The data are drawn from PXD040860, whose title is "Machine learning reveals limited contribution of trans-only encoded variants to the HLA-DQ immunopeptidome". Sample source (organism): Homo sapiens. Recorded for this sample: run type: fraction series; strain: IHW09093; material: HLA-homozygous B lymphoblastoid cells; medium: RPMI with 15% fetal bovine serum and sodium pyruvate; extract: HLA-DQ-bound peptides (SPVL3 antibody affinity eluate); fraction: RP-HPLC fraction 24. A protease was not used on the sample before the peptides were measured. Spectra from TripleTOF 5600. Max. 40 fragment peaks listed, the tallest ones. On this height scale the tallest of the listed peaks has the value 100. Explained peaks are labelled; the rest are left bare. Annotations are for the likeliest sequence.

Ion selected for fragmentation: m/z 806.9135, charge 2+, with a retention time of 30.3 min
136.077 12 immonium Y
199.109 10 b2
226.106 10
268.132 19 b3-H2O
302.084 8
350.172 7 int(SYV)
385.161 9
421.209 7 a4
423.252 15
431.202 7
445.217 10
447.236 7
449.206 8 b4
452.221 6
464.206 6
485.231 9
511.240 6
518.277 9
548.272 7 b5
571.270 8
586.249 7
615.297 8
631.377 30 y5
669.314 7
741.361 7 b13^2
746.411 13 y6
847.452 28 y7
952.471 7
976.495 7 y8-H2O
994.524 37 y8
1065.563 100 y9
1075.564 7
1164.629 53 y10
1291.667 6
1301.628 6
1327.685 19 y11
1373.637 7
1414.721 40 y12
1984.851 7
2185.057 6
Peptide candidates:
1. TPSYVAFTDTERLI (prob. 99%)
PTMs: none
Error: -1.2 ppm
Intensity explained: 69%
Observed mass: 1611.812 Da
Order taken from the database: T1-P2, T10-L13